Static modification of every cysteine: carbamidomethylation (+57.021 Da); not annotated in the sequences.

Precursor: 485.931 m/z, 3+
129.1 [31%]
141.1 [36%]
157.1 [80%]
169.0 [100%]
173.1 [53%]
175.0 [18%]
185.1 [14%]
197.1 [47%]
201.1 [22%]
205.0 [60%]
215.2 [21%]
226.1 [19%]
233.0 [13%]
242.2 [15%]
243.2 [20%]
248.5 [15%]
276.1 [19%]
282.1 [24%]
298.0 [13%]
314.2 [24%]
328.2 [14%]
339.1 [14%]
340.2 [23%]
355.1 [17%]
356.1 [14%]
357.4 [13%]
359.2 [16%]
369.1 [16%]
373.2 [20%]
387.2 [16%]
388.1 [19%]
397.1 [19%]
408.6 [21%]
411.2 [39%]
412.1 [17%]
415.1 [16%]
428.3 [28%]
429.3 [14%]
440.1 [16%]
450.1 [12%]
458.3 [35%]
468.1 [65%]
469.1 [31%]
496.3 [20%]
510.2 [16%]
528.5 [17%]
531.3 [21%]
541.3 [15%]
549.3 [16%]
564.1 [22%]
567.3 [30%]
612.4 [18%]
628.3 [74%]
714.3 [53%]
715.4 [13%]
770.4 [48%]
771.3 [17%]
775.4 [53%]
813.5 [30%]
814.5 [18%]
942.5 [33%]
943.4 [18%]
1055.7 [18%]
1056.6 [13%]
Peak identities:
157.1  y1-H2O
175.0  y1
205.0  a2
215.2  b2-H2O
233.0  b2
359.2  y3
496.3  y4
528.5  y9(2+)
549.3  b10(2+) or y5-H2O
564.1  y10(2+)
567.3  y5
612.4  y11(2+)
714.3  y6
715.4  y6+i
813.5  y7
814.5  y7+i
942.5  y8
943.4  y8+i
1055.7  y9
1056.6  y9+i
Best hit: TMPALEVFAHALR
Confidence in the match: 99%
Modifications: none; Calculated mass: 1454.7704 Da; Explained intensity: 31%; Backbone bonds with an ion: 10 of 12; Residues whose order the peaks leave open: T1-M2, A11-L12

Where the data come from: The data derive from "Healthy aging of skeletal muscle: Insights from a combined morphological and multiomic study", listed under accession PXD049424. Biological source: Homo sapiens. Conditions of this sample: material: skeletal muscle biopsy; clinical group: healthy (no neuromuscular disorder); extract: whole tissue protein lysate, tryptic digest. Proteolytic enzyme: trypsin. Measured on Orbitrap Fusion Lumos (HCD). Fragment masses are of low resolution, good to about 0.5 m/z.